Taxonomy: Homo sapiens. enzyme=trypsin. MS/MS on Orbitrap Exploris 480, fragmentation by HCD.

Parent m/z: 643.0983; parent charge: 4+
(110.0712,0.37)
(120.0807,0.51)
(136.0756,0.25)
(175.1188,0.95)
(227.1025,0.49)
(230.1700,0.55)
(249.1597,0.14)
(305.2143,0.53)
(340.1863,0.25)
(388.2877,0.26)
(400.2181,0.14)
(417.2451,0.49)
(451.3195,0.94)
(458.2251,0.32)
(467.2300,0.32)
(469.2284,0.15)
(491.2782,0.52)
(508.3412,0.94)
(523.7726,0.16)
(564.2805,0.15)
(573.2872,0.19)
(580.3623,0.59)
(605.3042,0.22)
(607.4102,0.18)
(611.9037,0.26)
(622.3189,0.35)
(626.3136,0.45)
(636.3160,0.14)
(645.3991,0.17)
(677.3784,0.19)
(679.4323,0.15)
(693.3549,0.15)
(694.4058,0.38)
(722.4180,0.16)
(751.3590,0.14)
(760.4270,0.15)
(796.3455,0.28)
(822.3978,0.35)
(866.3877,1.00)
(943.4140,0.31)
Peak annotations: {"y1 +K(+304.21)": 451.3195, "y2 +E": 580.3623, "y3 +N": 694.4058, "y14^3": 677.3784, "b10^2": 573.2872, "b10-H2O^2": 564.2805, "Imm-H": 110.0712, "Imm-Y": 136.0756, "whole tag": 305.2143}
Ranked matches:
1. (+42.01)-AVPETRPNHTIYINNLNEK(+304.21) (90%)
Modified residues: acetylation on the N-terminus and a TMTpro tag on K19
Chemical formula: C107[13C]7H182N30[15N]2O35
Mass error: +0.8 ppm
Backbone bonds with an ion: 5 of 18
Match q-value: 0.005
Neutral mass: 2568.364 Da
Order taken from the database: A1-T5, R6-T10, I11-L16